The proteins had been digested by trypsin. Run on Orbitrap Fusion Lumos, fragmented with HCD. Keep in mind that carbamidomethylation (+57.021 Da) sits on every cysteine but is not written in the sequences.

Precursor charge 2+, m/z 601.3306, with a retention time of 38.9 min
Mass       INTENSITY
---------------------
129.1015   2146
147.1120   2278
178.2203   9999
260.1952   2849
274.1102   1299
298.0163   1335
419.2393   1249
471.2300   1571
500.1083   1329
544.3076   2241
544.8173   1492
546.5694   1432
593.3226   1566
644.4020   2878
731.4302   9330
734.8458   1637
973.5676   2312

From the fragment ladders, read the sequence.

Converting the precursor at m/z 601.3306 (2+) to neutral mass gives 1200.647 Da.

y series read C-terminus first; origin at water plus a proton (19.018):
y1 147.1120: +128.0942 = K
y2 260.1952: +113.0832 = L/I
y? 644.4020: +384.2068 = a gap, not read here
y? 731.4302: +87.0282 = S
y? 973.5676: +242.1374 = a gap consistent with E + L/I, or K + N
From the final y ion to the whole peptide (MH+): 228.09 = a gap consistent with M + P, or N + N

From these steps alone: [228.09][242.1374]S[384.2068]LK. Read L as L or I.

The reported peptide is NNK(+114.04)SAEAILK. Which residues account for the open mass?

NN accounts for the 228.09 gap (calc. 228.086).
K(+114.04) accounts for the 242.1374 gap (calc. 242.138).
AEAI accounts for the 384.2068 gap (calc. 384.201).
Calculated mass 1200.646 Da; observed 1200.647 Da.

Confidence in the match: confident
Peak identities: 147.1120 -> y1 | 260.1952 -> y2 | 644.4020 -> y6 | 731.4302 -> y7 | 973.5676 -> y8 | 544.3076 -> y9^2 | 471.2300 -> b3 | 129.1015 -> y1-18